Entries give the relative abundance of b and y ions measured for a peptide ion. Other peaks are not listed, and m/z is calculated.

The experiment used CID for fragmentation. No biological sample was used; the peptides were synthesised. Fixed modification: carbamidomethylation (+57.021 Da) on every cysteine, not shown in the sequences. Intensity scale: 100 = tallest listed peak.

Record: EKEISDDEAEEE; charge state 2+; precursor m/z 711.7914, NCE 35
258.145; 9 b2
277.103; 19 y2
351.669; 4 b6++
387.187; 8 b3
406.146; 9 y3
477.183; 19 y4
500.271; 41 b4
573.743; 16 b10++
587.304; 10 b5
606.225; 13 y5
638.265; 74 b11++
647.270; 15 y11++
702.330; 12 b6
721.252; 5 y6
817.357; 16 b7
836.279; 19 y7
923.311; 100 y8
946.400; 25 b8
1017.437; 31 b9
1036.395; 12 y9
1146.480; 86 b10
1165.438; 14 y10
1275.522; 32 b11

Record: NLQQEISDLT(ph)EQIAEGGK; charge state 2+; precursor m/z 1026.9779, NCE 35
356.193; 4 b3
390.198; 15 y4
461.235; 41 y5
484.251; 7 b4
506.721; 2 y9++
563.263; 3 y10++
574.320; 22 y6
613.294; 19 b5
664.292; 1 y12++
702.378; 30 y7
720.835; 2 y13++
726.378; 31 b6
785.356; 2 y14++
813.410; 14 b7
831.421; 18 y8
849.385; 3 y15++
913.414; 15 y16++
928.437; 14 b8
969.956; 45 y17++
1012.435; 29 y9
1041.521; 3 b9
1125.519; 21 y10
1222.535; 4 b10
1240.546; 26 y11
1327.578; 100 y12
1351.578; 8 b11
1440.662; 26 y13
1479.636; 7 b12
1569.704; 7 y14
1592.720; 13 b13
1663.757; 7 b14
1697.763; 2 y15
1792.800; 15 b15

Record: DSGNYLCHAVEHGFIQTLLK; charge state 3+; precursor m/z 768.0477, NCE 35
260.088; 5 b3
373.281; 3 y3
374.131; 6 b4
431.773; 2 y7++
474.329; 8 y4
509.706; 4 b9++
528.814; 36 y9++
537.194; 15 b5
559.240; 2 b10++
593.335; 5 y10++
602.387; 13 y5
623.761; 3 b11++
642.869; 10 y11++
650.278; 7 b6
678.388; 23 y12++
692.291; 27 b12++
715.471; 18 y6
720.802; 22 b13++
746.917; 27 y13++
794.336; 11 b14++
810.309; 6 b7
826.932; 73 y14++
850.878; 6 b15++
862.540; 17 y7
883.475; 100 y15++
914.907; 7 b16++
919.561; 55 y8
947.368; 12 b8
965.006; 77 y16++
1018.405; 9 b9
1021.973; 34 b18++
1050.538; 24 y18++
1056.620; 13 y9
1078.515; 20 b19++
1094.054; 2 y19++
1117.473; 9 b10
1185.663; 8 y10
1246.516; 15 b11
1284.731; 4 y11
1355.768; 2 y12

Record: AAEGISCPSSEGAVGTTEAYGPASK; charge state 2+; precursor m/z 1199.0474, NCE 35
402.235; 3 y4
442.230; 2 b5
459.256; 17 y5
529.262; 3 b6
622.320; 14 y6
689.292; 12 b7
693.357; 14 y7
822.399; 10 y8
854.905; 8 y18++
873.377; 3 b9
923.447; 16 y9
934.920; 12 y19++
960.409; 3 b10
978.436; 14 y20++
1024.495; 9 y10
1034.978; 4 y21++
1063.489; 11 y22++
1081.516; 100 y11
1089.452; 14 b11
1128.010; 14 y23++
1146.473; 3 b12
1163.529; 2 y24++
1180.584; 46 y12
1217.510; 4 b13
1251.622; 9 y13
1308.643; 34 y14
1316.579; 45 b14
1373.600; 4 b15
1437.686; 14 y15
1474.648; 7 b16
1524.718; 16 y16
1575.696; 4 b17
1611.750; 5 y17
1704.738; 9 b18
1708.802; 100 y18
1775.775; 14 b19
1868.833; 20 y19
1938.839; 26 b20
1955.865; 27 y20
1995.860; 11 b21

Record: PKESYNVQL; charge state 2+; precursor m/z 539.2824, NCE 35
226.155; 10 b2
260.160; 22 y2
355.198; 8 b3
359.229; 9 y3
360.172; 3 b6++
409.706; 14 b7++
442.230; 16 b4
473.272; 100 y4
605.293; 18 b5
636.335; 5 y5
719.336; 24 b6
723.367; 2 y6
818.404; 76 b7
852.410; 5 y7
946.463; 12 b8
980.505; 2 y8

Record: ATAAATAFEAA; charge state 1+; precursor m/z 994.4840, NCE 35
386.203; 3 b5
487.251; 3 b6
558.288; 11 b7
609.288; 5 y6
680.325; 4 y7
705.357; 16 b8
751.362; 3 y8
822.399; 3 y9
834.399; 57 b9
905.436; 100 b10
923.447; 1 y10

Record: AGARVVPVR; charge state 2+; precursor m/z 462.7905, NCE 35
175.119; 82 y1
200.103; 3 b3
228.140; 2 b5++
274.187; 3 y2
277.674; 3 b6++
326.200; 30 b7++
356.204; 16 b4
363.243; 7 y6++
371.240; 49 y3
375.735; 5 b8++
398.761; 11 y7++
427.272; 10 y8++
455.272; 11 b5
470.309; 33 y4
554.341; 72 b6
569.377; 59 y5
651.394; 3 b7
750.462; 100 b8
796.515; 34 y7

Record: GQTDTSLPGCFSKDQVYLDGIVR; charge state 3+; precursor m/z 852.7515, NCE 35
287.135; 1 b3
444.293; 6 y4
503.210; 2 b5
531.801; 2 y9++
559.320; 7 y5
589.314; 2 y10++
590.242; 3 b6
653.362; 2 y11++
672.404; 7 y6
690.317; 2 b13++
696.878; 3 y12++
703.326; 12 b7
747.830; 3 b14++
770.412; 6 y13++
800.378; 4 b8
811.859; 7 b15++
835.467; 53 y7
878.938; 4 y15++
927.464; 100 y16++
934.536; 9 y8
942.925; 3 b17++
984.006; 16 y17++
999.467; 9 b18++
1017.431; 2 b10
1027.522; 17 y18++
1056.981; 4 b19++
1062.594; 3 y9
1078.046; 12 y19++
1085.491; 2 b20++
1135.560; 20 y20++
1142.034; 2 b21++
1164.499; 2 b11
1177.621; 6 y10
1186.084; 36 y21++
1191.568; 2 b22++
1251.531; 1 b12